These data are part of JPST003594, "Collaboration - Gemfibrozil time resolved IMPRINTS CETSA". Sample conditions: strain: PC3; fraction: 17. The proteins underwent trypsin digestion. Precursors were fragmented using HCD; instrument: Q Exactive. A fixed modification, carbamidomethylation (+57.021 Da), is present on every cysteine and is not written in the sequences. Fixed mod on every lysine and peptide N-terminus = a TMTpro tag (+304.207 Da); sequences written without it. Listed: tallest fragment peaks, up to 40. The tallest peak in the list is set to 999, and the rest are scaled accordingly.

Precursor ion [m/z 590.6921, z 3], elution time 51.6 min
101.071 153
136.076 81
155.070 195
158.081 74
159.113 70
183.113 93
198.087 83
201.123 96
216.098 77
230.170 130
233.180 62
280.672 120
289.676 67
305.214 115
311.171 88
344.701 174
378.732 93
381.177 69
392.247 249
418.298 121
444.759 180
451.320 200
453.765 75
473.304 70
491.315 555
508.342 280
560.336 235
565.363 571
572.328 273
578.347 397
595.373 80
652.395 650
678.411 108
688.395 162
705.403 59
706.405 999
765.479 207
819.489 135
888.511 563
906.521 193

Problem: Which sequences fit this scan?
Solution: SVSQISVLSGGK - 99%

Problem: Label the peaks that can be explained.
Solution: imm(Q) (101.071); internal-IS-H2O (183.113); internal-SQ-H2O (198.087); internal-IS (201.123); internal-SQ (216.098); intact tag (305.214); b1 (392.247); y1 (451.320); b2-H2O (473.304); b2 (491.315); y2 (508.342); b3-H2O (560.336); y3 (565.363); b3 (578.347); y4 (652.395); a4 (678.411); b4-H2O (688.395); b4 (706.405); y5 (765.479); b5 (819.489); b6-H2O (888.511); b6 (906.521)